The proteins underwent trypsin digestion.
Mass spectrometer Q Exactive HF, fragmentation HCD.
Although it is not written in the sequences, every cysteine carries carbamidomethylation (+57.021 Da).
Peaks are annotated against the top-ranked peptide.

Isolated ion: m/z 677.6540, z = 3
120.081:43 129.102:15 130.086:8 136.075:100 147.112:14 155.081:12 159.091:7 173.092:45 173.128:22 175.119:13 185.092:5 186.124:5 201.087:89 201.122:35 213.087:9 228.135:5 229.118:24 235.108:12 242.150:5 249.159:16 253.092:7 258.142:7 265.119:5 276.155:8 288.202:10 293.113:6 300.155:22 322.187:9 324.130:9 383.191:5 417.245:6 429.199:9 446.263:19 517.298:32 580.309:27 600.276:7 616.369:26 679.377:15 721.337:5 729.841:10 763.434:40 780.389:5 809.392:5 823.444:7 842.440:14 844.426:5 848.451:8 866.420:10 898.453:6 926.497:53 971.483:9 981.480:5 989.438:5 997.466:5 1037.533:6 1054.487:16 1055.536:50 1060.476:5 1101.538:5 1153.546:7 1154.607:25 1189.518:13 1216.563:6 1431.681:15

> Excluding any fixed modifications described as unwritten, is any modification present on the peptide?
Modifications to report: none.

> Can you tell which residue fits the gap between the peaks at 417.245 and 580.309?
A difference of 163.064 is observed; it matches tyrosine (Y), residue mass 163.063.

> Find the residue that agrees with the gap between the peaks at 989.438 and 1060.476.
The match is alanine (A): gap 71.038, residue mass 71.037.

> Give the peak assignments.
175.119: y1
288.202: y2
417.245: y3
580.309: y4
679.377: y5
842.440: y6
971.483: y7
1431.681: y11
600.276: b5
989.438: b8
1060.476: b9
1189.518: b10
249.159: a2
300.155: internal LGE
324.130: internal GEH
136.075: Imm-Y

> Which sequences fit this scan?
YLGEHPEYAEYVYELR 99%

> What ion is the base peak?
The ion Imm-Y accounts for m/z 136.075: the immonium ion of tyrosine.